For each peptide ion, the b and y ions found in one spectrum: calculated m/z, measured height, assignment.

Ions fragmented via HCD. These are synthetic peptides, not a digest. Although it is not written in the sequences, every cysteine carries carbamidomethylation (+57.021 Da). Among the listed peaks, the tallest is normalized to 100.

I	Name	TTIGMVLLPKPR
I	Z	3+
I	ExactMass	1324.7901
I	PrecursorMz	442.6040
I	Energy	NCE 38
# Peak m/z,Relative intensity,label
200.637,0.24,y3++
203.103,12.56,b2+
249.163,9.27,y4++
272.172,17.64,y2+
305.705,3.25,y5++
362.247,1.66,y6++
400.267,4.14,y3+
411.782,1.24,y7++
477.302,0.56,y8++
497.319,100.00,y4+
504.249,0.39,b5+
505.813,2.42,y9++
576.346,0.28,b11++
610.404,31.20,y5+
723.488,38.57,y6+
822.556,15.33,y7+
953.596,2.52,y8+
1010.618,12.12,y9+

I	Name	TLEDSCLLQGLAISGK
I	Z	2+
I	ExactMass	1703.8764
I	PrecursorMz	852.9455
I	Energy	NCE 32
# Peak m/z,Relative intensity,label
147.113,32.10,y1+
204.134,29.47,y2+
215.139,92.82,b2+
291.166,100.00,y3+
344.182,17.33,b3+
404.250,40.70,y4+
459.209,15.34,b4+
475.287,50.98,y5+
546.241,7.20,b5+
588.372,9.05,y6+
645.393,71.44,y7+
773.452,37.57,y8+
819.355,7.33,b7+
886.536,55.71,y9+
999.620,24.35,y10+
1159.650,15.16,y11+
1246.682,18.95,y12+
1361.709,24.18,y13+

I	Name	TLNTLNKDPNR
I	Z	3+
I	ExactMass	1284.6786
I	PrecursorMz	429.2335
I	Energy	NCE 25
# Peak m/z,Relative intensity,label
175.119,2.12,y1+
193.611,1.47,y3++
215.139,18.12,b2+
251.124,0.54,y4++
289.162,0.65,y2+
315.172,1.50,y5++
329.182,3.31,b3+
372.193,5.83,y6++
386.215,45.29,y3+
393.229,0.07,b7++
428.735,8.20,y7++
430.230,0.98,b4+
450.743,0.64,b8++
479.259,14.18,y8++
501.242,10.91,y4+
536.281,100.00,y9++
543.314,0.24,b5+
592.823,18.55,y10++
629.337,3.54,y5+
657.357,0.12,b6+
743.379,6.72,y6+
856.464,2.74,y7+
900.479,0.15,b8+
957.511,0.27,y8+

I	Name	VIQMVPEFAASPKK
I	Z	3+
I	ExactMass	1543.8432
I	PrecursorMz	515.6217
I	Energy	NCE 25
# Peak m/z,Relative intensity,label
147.113,8.92,y1+
213.160,31.05,b2+
341.218,12.19,b3+
372.261,2.97,y3+
459.293,4.27,y4+
472.259,4.08,b4+
487.769,100.00,y9++
530.330,10.86,y5+
537.303,20.63,y10++
571.327,9.83,b5+
601.367,14.44,y6+
602.823,27.20,y11++
666.853,71.39,y12++
723.395,14.56,y13++
748.435,10.86,y7+
797.423,2.59,b7+
974.531,61.87,y9+
1073.599,9.69,y10+
1204.639,3.23,y11+

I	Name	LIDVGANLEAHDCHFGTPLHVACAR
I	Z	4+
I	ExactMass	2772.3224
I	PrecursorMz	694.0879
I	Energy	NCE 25
# Peak m/z,Relative intensity,label
175.119,2.06,y1+
227.175,29.05,b2+
342.202,37.33,b3+
357.179,7.36,y6++
406.187,1.36,y3+
441.271,6.65,b4+
462.248,6.71,y8++
477.224,4.24,y4+
498.292,2.26,b5+
509.243,2.44,y13+++
576.292,4.96,y5+
593.272,2.24,y15+++
614.816,2.78,y11++
616.951,3.34,y16+++
617.621,2.03,b17+++
659.965,3.81,y17+++
683.346,4.38,y12++
697.660,4.70,y18+++
713.351,3.43,y6+
733.353,4.34,b20+++
735.674,12.48,y19+++
759.353,12.44,y20+++
763.361,3.59,y13++
778.360,77.25,y21+++
811.383,21.15,y22+++
820.875,4.35,y14++
826.435,2.16,y7+
849.725,100.00,y23+++
887.420,11.08,y24+++
923.488,7.35,y8+
924.923,3.70,y16++
925.928,3.25,b17++
989.444,3.42,y17++
1081.557,2.66,y10+